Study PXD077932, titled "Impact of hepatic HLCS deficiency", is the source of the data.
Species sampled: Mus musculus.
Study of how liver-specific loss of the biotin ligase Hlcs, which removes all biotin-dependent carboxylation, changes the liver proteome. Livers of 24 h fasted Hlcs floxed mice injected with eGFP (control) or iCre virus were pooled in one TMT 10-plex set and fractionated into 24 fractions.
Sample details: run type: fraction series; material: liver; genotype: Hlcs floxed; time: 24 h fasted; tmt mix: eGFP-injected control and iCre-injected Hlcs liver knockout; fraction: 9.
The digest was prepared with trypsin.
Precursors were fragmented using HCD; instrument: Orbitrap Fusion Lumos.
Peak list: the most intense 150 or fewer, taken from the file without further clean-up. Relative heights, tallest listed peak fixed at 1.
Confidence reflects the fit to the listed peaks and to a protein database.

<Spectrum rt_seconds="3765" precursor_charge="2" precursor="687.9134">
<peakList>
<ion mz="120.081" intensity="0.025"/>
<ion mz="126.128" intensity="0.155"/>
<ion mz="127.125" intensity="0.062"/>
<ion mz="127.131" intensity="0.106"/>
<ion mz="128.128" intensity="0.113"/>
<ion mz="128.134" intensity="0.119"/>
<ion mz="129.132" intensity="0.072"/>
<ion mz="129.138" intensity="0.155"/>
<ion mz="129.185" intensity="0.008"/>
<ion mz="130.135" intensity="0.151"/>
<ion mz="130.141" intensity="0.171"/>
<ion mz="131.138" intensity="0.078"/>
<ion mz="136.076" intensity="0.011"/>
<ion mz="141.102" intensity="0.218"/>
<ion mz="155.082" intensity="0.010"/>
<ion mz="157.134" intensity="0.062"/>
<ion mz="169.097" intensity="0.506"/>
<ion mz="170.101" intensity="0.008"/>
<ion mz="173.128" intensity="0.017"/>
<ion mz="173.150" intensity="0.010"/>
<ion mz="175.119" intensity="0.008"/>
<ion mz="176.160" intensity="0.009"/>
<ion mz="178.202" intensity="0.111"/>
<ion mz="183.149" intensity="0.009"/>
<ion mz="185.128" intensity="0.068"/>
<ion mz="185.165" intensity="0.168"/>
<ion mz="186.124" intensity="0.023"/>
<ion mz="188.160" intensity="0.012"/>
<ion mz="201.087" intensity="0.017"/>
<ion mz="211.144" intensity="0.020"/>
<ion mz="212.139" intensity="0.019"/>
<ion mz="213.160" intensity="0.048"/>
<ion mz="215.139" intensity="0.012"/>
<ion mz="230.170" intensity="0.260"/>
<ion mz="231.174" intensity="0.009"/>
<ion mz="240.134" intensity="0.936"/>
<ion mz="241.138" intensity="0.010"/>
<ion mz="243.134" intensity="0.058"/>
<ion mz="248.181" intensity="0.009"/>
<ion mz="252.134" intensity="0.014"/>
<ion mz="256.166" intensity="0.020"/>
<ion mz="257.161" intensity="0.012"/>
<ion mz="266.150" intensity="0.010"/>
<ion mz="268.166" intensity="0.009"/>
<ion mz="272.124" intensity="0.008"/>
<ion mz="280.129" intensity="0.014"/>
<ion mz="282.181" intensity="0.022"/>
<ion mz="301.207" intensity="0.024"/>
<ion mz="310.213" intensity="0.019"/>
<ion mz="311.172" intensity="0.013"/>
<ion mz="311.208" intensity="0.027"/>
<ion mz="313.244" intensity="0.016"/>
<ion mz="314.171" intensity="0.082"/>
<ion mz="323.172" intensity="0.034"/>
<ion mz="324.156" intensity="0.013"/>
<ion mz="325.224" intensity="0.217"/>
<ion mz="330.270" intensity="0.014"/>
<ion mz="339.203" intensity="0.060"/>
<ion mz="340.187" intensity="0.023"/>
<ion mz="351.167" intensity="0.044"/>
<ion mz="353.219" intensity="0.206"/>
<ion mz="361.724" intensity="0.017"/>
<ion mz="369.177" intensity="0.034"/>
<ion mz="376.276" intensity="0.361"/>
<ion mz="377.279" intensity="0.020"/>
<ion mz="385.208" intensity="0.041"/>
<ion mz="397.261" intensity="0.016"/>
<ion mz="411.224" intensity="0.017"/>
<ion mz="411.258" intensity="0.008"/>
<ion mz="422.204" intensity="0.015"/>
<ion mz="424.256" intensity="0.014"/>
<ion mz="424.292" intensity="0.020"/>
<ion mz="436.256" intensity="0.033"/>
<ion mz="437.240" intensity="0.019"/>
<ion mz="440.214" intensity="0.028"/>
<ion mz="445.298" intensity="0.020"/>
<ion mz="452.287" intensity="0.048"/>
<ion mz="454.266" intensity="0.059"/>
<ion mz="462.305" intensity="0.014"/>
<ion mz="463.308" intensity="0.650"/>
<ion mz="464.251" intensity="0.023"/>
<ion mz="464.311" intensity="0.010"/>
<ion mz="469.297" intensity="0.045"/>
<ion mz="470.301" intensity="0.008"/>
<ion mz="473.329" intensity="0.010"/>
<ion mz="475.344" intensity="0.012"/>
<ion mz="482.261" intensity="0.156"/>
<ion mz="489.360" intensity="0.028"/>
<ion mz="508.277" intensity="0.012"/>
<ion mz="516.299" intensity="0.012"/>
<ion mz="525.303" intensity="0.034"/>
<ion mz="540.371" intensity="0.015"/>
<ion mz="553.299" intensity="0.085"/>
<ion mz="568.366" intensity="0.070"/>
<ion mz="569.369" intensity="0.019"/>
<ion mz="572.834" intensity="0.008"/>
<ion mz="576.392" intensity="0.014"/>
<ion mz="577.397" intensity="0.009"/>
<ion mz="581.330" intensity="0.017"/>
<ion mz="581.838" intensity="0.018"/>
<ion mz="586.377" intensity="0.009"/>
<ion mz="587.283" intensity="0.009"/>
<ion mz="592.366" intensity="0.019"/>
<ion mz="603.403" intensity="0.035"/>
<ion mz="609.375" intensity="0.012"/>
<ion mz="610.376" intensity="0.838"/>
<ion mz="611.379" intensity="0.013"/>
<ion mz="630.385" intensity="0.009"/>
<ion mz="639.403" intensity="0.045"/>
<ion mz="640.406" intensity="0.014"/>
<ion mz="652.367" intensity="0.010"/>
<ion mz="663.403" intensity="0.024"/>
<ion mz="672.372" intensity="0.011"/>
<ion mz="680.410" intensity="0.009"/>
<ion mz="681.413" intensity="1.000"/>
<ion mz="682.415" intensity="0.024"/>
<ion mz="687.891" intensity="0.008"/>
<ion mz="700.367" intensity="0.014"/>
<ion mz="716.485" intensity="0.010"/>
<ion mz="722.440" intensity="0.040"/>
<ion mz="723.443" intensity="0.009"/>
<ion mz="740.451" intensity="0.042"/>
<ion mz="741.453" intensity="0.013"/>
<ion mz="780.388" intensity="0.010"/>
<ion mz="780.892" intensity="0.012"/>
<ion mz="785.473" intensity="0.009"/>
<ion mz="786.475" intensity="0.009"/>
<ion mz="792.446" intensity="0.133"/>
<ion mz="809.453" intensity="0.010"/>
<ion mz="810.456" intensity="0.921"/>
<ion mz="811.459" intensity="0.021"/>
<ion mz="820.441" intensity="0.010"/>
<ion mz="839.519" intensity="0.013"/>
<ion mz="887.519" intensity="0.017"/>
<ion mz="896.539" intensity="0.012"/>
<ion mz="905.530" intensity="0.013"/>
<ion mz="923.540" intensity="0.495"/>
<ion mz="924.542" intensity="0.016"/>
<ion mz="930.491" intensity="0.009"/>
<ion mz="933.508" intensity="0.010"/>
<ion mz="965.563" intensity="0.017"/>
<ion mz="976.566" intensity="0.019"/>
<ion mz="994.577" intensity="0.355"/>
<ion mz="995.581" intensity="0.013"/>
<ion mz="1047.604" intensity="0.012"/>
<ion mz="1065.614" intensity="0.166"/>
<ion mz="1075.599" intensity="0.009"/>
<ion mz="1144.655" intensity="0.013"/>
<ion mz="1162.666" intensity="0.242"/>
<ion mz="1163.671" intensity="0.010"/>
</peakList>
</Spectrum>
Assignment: VIPAALEAFSK[+229.1629] (0.99)
Modifications: a TMT 6/10/11-plex tag on K11
Theoretical neutral mass: 1373.8121 Da
Precursor mass error: +0.1 ppm
Share of listed intensity explained: 84%
Backbone bonds with an ion: 9 of 10
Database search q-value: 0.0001
Protein match: Haloacid dehalogenase-like hydrolase domain-containing 5 (Hdhd5, Q91WM2)
Position in protein: 63-73
Order not fixed by the main ion series: V1-I2
Explained peaks:
120.081: imm(F)
126.128: reporter ion
127.125: reporter ion
127.131: reporter ion
128.128: reporter ion
128.134: reporter ion
129.132: reporter ion
129.138: reporter ion
130.135: reporter ion
130.141: reporter ion
131.138: reporter ion
141.102: internal PA-CO
157.134: internal AL-CO
169.097: internal PA
170.101: internal PA M+1
183.149: internal IP-CO
185.128: internal AL
185.165: a2+
201.087: internal EA
211.144: internal IP
213.160: b2+
215.139: internal LE-CO
230.170: tag ion
231.174: tag ion M+1
240.134: internal PAA
241.138: internal PAA M+1
243.134: internal LE
256.166: internal AAL
282.181: internal IPA
310.213: b3+
314.171: internal ALE
353.219: internal IPAA
376.276: y1+
377.279: y1+ M+1
385.208: internal AALE
424.292: a5+
445.298: y2-H2O+
452.287: b5+
463.308: y2+
464.311: y2+ M+1
482.261: internal PAALE
553.299: internal PAALEA
572.834: y9-H2O++
581.838: y9++
592.366: y3-H2O+
610.376: y3+
611.379: y3+ M+1
663.403: y4-H2O+
681.413: y4+
682.415: y4+ M+1
792.446: y5-H2O+
810.456: y5+
811.459: y5+ M+1
905.530: y6-H2O+
923.540: y6+
924.542: y6+ M+1
976.566: y7-H2O+
994.577: y7+
995.581: y7+ M+1
1047.604: y8-H2O+
1065.614: y8+
1144.655: y9-H2O+
1162.666: y9+
1163.671: y9+ M+1